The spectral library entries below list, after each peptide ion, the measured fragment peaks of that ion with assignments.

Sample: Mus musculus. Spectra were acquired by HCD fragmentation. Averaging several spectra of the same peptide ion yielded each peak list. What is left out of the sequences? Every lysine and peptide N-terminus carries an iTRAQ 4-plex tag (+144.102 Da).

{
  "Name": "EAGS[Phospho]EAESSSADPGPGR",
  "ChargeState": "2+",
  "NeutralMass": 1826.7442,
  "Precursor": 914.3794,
  "mzs": [101.088, 102.055, 110.072, 112.051, 112.087, 145.108, 157.109, 163.120, 175.119, 227.067, 246.158, 269.161, 274.152, 291.215, 326.184, 329.194, 345.190, 378.247, 402.211, 419.238, 465.259, 466.244, 471.233, 476.214, 483.268, 490.755, 511.764, 538.754, 560.748, 572.277, 600.278, 622.800, 623.292, 671.311, 671.785, 672.293, 770.851, 771.098, 800.357, 824.021, 843.383, 856.385, 864.892, 865.393, 869.372, 873.416, 887.388, 930.432, 956.399, 974.394, 1052.446, 1059.473, 1060.451, 1114.484, 1130.515, 1132.488, 1229.502, 1247.517, 1259.547, 1265.522, 1345.504, 1385.583, 1456.626, 1585.671],
  "intensities": [0.011, 0.016, 0.012, 0.012, 0.012, 0.034, 0.013, 0.023, 0.070, 0.010, 0.026, 0.013, 0.059, 0.015, 0.013, 0.015, 0.033, 0.011, 0.037, 0.013, 0.016, 0.027, 0.055, 0.015, 1.000, 0.012, 0.014, 0.020, 0.020, 0.011, 0.062, 0.018, 0.018, 0.050, 0.016, 0.022, 0.012, 0.011, 0.051, 0.013, 0.015, 0.032, 0.012, 0.340, 0.013, 0.014, 0.018, 0.032, 0.013, 0.013, 0.016, 0.020, 0.016, 0.012, 0.025, 0.016, 0.032, 0.269, 0.012, 0.012, 0.021, 0.012, 0.028, 0.019],
  "ion": ["", "imm(E)", "", "", "imm(R-17)", "cleaved tag", "y1-18", "", "y1", "", "a1", "", "b1", "", "", "y3", "b2", "", "b3", "", "", "y5-17", "b4-98", "", "y5", "", "", "", "", "", "b5-98", "", "", "b6-98", "", "", "", "", "b7-98", "", "", "", "", "precursor-98^2", "", "", "b8-98", "y10", "", "", "", "y11", "", "", "y12", "b11-98", "", "b12-98", "y13", "", "b12", "y15-98", "y16-98", ""]
}
Assignment confidence: confident